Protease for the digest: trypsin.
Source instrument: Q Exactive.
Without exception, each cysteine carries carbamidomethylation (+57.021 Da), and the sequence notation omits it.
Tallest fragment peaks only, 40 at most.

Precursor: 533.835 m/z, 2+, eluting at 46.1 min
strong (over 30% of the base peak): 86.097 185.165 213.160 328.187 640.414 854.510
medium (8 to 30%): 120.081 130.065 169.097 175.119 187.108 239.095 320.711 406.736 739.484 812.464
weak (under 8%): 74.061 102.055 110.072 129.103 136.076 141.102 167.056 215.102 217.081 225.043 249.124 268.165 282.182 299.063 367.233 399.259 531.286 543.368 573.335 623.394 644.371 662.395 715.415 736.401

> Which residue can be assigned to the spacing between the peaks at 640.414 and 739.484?
Subtraction gives 99.070, which matches the residue mass of valine (V) (99.068).

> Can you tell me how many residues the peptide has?
Its length is 10 residues.

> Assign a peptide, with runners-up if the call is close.
LVDVPAVVVR - 0.99

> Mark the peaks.
175.119 [y1], 640.414 [y6], 320.711 [y6^2], 739.484 [y7], 854.510 [y8], 213.160 [b2], 328.187 [b3], 623.394 [y6-NH3], 185.165 [a2], 141.102 [PA-CO internal], 169.097 [PA internal], 187.108 [VD-CO internal], 215.102 [VD internal], 268.165 [VPA internal], 367.233 [VPAV internal], 86.097 [Imm-L/I]
Probable second peptide in the scan: AALPALIEGGR, charge 2, m/z 534.31; its peaks: 531.286 [y5], 644.371 [y6], 715.415 [y7], 812.464 [y8]